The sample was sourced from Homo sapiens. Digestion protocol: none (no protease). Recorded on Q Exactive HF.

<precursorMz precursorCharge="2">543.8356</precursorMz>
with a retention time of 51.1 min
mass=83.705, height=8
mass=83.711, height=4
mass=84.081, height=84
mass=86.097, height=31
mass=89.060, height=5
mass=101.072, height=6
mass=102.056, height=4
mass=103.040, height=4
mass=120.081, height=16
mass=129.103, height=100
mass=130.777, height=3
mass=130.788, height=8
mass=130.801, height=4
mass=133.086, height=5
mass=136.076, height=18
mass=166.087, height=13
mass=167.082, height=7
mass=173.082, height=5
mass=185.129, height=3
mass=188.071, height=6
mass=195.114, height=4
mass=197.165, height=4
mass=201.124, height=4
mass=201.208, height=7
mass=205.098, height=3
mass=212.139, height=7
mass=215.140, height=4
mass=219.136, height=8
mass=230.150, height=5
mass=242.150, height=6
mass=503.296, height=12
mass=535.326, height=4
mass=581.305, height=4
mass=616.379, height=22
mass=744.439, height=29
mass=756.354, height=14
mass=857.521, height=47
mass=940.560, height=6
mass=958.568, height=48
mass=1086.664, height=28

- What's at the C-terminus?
  Residue: leucine or isoleucine (L/I).

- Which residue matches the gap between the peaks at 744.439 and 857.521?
  They sit 113.082 apart, and that matches leucine or isoleucine (L/I) (residue mass 113.084).

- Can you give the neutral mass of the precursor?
  Multiplying (m/z − 1.00728) by 2 gives a neutral mass of 1085.657 Da.

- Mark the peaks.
  - y(4), 503.296
- y(5), 616.379
- y(6), 744.439
- y(7), 857.521
- y(8), 958.568
- b(2), 230.150
- y(2)-H2O, 242.150
- y(8)-H2O, 940.560
- b(2)-H2O, 212.139
- parent-NH3++, 535.326
- parent, 1086.664
- immonium K-NH3, 84.081
- immonium L/I, 86.097
- immonium Q, 101.072

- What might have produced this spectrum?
  KTLQLSRQL
Probability: 0.99
Other possibilities: nothing close

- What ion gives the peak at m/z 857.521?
  The m/z 857.521 peak is y(7), meaning the last 7 residues (LQLSRQL), charge 1+.